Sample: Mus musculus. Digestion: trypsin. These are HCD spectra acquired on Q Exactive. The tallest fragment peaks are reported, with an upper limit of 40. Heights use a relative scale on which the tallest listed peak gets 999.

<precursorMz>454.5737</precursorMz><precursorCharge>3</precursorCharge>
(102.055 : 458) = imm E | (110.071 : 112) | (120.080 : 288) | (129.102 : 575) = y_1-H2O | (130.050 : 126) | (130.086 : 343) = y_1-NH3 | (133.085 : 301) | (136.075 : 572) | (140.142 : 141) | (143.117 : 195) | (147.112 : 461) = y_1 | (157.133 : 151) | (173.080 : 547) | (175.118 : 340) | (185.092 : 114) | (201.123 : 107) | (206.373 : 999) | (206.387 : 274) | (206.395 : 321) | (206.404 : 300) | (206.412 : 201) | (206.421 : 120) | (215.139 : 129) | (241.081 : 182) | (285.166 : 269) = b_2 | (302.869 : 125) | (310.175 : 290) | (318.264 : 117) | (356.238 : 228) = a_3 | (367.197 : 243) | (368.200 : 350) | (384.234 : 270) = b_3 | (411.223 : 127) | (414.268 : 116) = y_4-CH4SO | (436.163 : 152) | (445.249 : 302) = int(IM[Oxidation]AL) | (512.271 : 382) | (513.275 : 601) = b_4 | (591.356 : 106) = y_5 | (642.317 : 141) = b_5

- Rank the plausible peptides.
  RQVEEEIM[Oxidation]ALK
Estimated confidence: secure, 99%

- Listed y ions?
  y1 and y5.

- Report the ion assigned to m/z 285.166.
  What appears at m/z 285.166 is b_2, namely the first 2 residues (RQ), charge 1+.

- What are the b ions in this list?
  b2, b3, b4 and b5.